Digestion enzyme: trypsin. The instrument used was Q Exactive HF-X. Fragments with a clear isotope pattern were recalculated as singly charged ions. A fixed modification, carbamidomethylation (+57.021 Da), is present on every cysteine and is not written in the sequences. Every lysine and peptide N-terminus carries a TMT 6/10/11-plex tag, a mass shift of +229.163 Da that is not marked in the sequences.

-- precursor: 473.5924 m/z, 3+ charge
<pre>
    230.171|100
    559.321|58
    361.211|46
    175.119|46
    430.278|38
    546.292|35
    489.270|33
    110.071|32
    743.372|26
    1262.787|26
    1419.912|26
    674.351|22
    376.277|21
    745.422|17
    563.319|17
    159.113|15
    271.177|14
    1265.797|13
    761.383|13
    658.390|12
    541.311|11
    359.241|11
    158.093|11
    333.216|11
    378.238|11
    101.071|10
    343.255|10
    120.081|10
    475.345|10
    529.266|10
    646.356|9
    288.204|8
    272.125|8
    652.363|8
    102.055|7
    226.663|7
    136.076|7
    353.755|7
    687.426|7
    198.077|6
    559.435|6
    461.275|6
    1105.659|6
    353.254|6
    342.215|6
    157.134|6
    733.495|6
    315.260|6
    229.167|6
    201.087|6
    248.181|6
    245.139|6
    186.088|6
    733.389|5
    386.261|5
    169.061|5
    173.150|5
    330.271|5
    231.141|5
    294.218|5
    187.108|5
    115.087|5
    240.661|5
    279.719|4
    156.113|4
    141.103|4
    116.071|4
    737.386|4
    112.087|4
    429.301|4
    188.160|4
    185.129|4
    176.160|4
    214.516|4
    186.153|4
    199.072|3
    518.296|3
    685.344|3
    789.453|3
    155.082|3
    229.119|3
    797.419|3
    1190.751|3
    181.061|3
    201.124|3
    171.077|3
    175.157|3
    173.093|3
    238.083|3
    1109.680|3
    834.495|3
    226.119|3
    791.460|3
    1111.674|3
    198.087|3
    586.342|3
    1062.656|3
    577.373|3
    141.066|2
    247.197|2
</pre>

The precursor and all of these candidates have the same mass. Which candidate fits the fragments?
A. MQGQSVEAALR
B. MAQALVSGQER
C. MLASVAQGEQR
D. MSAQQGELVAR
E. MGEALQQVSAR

Answer: A
Matched b and y ions stand at 12 for A, 2 for B, 2 for C, 2 for D and 2 for E.

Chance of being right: 0.99
Ions assigned:
ion	m/z
y_1	175.119
y_2	288.204
y_3	359.241
y_4	430.278
y_5	559.321
y_6	658.390
y_7	745.422
b_1	361.211
b_2	489.270
b_3	546.292
b_4	674.351
b_5	761.383
y_1-NH3	158.093
y_2-NH3	271.177
y_3-NH3	342.215
y_5-H2O	541.311
b_3-NH3	529.266
b_5-H2O	743.372
a_1	333.216
a_2	461.275
a_3	518.296
a_4	646.356
a_5	733.389
int AL-CO	157.134
int SV-CO	159.113
int EA-CO	173.093
int AL	185.129
int QG	186.088
int SV	187.108
int EA	201.087
int VE-CO	201.124
int VE	229.119
int EAA	272.125
imm Q	101.071
imm E	102.055
imm R-NH3	112.087
tag ion	230.171